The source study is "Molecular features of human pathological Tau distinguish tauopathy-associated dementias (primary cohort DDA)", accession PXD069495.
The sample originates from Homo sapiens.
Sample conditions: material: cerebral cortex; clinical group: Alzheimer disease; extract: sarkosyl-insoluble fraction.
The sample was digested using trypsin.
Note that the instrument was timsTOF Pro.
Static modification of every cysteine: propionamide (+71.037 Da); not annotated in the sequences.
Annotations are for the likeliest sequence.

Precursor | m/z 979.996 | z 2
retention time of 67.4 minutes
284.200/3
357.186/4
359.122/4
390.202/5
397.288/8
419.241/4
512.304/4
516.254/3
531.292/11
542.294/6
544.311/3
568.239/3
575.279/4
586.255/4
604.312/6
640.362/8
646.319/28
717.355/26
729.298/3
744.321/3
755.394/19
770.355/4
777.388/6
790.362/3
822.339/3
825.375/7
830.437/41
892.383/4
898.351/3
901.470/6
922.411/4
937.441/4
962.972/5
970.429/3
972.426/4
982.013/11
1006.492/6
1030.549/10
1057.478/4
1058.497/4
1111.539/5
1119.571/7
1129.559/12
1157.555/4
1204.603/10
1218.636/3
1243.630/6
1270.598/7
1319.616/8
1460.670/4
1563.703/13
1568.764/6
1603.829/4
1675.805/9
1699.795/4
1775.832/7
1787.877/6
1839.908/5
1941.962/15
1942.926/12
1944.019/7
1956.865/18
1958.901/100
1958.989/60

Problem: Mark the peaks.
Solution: 531.292 = y4, 646.319 = y5, 717.355 = y6, 830.437 = y7, 1030.549 = y9, 1204.603 = y10, 1319.616 = y11, 1675.805 = y14, 284.200 = b3, 397.288 = b4, 512.304 = b5, 640.362 = b6, 755.394 = b7, 1129.559 = b10, 1111.539 = b10-H2O, 1958.989 = p, 359.122 = internal DQD

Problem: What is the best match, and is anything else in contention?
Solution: ALVLDQDCTVLADQEVR
Assignment confidence: 99%
Close rivals: n/a

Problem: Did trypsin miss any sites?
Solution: No.

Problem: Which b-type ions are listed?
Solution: b3, b4, b5, b6, b7 and b10.

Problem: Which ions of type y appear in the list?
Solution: y4, y5, y6, y7, y9, y10, y11 and y14.